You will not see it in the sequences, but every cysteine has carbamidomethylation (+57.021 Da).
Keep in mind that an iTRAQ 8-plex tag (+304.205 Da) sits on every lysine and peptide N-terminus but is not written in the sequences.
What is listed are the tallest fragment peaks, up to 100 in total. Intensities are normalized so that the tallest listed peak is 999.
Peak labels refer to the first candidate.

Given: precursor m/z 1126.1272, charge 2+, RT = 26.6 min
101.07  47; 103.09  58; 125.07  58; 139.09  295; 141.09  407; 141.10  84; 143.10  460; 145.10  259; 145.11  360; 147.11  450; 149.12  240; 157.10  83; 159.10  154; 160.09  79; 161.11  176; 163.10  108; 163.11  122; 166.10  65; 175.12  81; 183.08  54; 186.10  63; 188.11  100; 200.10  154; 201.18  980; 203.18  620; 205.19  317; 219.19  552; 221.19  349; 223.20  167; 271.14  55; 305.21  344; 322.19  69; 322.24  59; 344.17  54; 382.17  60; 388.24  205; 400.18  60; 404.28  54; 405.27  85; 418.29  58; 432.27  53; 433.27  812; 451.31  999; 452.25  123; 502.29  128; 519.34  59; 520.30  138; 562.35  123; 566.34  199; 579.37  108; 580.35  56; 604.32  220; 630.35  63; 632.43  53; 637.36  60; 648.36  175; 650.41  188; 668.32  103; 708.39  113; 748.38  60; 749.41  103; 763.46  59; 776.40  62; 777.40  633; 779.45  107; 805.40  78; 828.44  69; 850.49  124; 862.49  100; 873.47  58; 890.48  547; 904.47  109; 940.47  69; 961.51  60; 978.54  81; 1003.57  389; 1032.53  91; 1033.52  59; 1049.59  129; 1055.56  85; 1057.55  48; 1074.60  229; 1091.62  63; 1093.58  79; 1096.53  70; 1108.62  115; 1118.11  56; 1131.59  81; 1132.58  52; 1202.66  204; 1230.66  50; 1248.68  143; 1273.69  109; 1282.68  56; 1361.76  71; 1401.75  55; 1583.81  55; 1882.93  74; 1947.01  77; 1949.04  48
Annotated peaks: 451.31 -> y1 +K, 579.37 -> y2 +Q, 650.41 -> y3 +A, 779.45 -> y4 +E, 850.49 -> y5 +A, 978.54 -> y6 +Q, 1049.59 -> y7 +A, 1248.68 -> y9 +AQ, 1361.76 -> y10 +I, 433.27 -> b1 +Q, 520.30 -> b2 +S, 648.36 -> b3 +Q, 777.40 -> b4 +E, 890.48 -> b5 +I, 1003.57 -> b6 +I, 1074.60 -> b7 +A, 1202.66 -> b8 +Q, 1273.69 -> b9 +A, 1401.75 -> b10 +Q, 562.35 -> y2-NH3, 961.51 -> y6-NH3, 1230.66 -> y9-H2O, 502.29 -> b2-H2O, 630.35 -> b3-H2O, 873.47 -> b5-NH3, 1583.81 -> b12-H2O, 405.27 -> a1, 749.41 -> a4, 862.49 -> a5, 271.14 -> internal-AQA, 101.07 -> immonium Q, 305.21 -> whole tag
Peptide: QSQEIIAQAQAEAQK
Match probability: 0.99
Alternatives: none found
Modified residues: only the fixed ones; Formula: C82[13C]14H163N27[15N]2O32; Calculated mass: 2250.2429 Da; Explained intensity: 39%; From protein: ATP synthase subunit b' (atpF2, B0JWU8); Species: Microcystis aeruginosa; Order not shown by the fragments: none

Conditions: Biological source: Microcystis aeruginosa. Sample conditions: strain: FACHB-905; material: cells; medium: BG-11 with varied phosphorus; time: 7 days; mixed conditions: phosphorus 5.4 mg/L (2 replicates), 0.054 mg/L (3 replicates), 0 mg/L (3 replicates); fraction: SCX fraction 5. The digest was prepared with trypsin. Spectra were recorded on Q Exactive HF using HCD fragmentation.